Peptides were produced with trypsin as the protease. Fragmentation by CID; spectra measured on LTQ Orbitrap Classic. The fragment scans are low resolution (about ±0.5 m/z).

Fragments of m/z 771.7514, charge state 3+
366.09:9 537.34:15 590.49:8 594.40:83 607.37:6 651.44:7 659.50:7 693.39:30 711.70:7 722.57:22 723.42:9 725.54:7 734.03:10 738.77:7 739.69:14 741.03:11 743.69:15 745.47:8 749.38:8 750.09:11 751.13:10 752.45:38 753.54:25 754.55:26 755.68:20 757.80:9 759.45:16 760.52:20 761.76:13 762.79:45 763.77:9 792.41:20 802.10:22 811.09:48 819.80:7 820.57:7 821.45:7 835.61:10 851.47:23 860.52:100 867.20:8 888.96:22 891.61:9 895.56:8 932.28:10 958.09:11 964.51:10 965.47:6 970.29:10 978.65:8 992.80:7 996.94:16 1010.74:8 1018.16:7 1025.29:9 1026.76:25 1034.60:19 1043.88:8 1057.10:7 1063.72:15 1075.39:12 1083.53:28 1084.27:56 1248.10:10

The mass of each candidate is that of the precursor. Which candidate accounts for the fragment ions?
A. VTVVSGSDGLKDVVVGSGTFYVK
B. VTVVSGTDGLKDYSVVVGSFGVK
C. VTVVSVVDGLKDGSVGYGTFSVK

Answer: B
For the b and y ions, the match counts are 7 for A, 19 for B and 6 for C.

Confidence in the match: 0.99
Identified fragments: y5 537.34; y6 594.40; b13-H2O(2+) 659.50; y7 693.39; y22(3+) 738.77; y14(2+) 749.38; b15-H2O(2+) 752.45; b8 759.45; y8 792.41; b16-H2O(2+) 802.10; b16(2+) 811.09; y16(2+) 835.61; b17-H2O(2+) 851.47; b17(2+) 860.52; b18(2+) 888.96; y9 891.61; y19(2+) 958.09; y10 978.65; b21(2+) 1034.60; y21(2+) 1057.10; b22(2+) 1084.27